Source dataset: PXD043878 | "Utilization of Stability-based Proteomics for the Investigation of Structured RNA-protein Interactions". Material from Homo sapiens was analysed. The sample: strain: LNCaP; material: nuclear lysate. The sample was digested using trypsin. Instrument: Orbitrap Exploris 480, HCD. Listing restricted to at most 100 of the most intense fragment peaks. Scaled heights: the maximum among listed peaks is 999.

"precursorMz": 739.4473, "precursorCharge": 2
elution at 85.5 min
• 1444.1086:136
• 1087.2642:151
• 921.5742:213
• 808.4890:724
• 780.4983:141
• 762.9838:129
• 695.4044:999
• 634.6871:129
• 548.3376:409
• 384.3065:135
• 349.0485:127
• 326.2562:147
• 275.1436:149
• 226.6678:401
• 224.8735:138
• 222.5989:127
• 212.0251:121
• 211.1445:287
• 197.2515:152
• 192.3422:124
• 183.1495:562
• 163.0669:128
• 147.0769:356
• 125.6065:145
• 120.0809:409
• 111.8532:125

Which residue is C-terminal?
Q, glutamine.

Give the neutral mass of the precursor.
Taking the proton mass 1.00728 off the m/z and then multiplying by 2 gives 1476.880 Da.

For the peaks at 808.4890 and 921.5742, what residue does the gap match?
The residue matching the gap of 113.0852 is leucine or isoleucine (L/I), residue mass 113.0841.

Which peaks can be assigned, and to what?
y1 at 147.0769, b3 at 548.3376, b4 at 695.4044, b5 at 808.4890, b6 at 921.5742, a5 at 780.4983, int(LP-CO) at 183.1495, int(LP) at 211.1445, imm. F at 120.0809

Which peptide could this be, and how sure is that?
1) [TMTpro]-TAAFLLPILSQ [very strong]